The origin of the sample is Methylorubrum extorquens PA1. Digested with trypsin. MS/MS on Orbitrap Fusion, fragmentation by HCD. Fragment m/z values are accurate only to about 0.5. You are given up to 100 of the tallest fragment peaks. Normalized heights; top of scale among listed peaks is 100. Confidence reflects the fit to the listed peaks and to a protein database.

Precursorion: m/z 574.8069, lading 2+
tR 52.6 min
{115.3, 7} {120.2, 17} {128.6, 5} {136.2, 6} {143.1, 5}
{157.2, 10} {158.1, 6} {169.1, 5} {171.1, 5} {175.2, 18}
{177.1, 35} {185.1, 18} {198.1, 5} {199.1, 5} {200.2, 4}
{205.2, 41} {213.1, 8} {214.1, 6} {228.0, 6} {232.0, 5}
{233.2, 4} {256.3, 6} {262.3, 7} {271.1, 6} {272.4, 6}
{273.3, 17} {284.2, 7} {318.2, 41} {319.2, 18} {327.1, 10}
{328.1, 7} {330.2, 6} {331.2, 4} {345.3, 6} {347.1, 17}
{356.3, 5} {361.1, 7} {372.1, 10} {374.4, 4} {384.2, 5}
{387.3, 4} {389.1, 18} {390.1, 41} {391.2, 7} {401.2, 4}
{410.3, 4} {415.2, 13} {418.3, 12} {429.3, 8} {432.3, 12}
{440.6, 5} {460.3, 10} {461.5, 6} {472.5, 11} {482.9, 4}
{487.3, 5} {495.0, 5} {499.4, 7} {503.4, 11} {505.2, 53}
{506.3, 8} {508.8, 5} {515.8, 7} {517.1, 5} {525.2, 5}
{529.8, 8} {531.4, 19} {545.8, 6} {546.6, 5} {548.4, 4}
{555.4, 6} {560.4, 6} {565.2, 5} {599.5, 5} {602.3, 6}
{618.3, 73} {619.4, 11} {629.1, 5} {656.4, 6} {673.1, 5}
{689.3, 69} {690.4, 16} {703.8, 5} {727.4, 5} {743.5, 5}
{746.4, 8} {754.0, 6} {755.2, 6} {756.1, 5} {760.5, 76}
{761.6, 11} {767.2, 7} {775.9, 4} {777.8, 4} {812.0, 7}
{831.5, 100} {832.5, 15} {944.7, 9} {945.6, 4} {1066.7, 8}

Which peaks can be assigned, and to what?
120.2 → imm(F)
157.2 → y1-H2O
175.2 → y1
177.1 → a2
205.2 → b2
262.3 → y2
318.2 → b3
389.1 → b4
390.1 → y3
391.2 → y3 13C
460.3 → b5
487.3 → y4-H2O
505.2 → y4
506.3 → y4 13C
531.4 → b6
618.3 → y5
619.4 → y5 13C
689.3 → y6
690.4 → y6 13C
760.5 → y7
761.6 → y7 13C
831.5 → y8
832.5 → y8 13C
944.7 → y9
945.6 → y9 13C

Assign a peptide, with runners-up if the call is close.
GFIAAAIDQSR
Estimated confidence: 99%

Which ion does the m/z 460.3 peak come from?
Assignment for m/z 460.3: b5, i.e. the first 5 residues (GFIAA), charge 1+.

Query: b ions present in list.
b2, b3, b4, b5 and b6.

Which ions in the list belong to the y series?
y1, y2, y3, y4, y5, y6, y7, y8 and y9.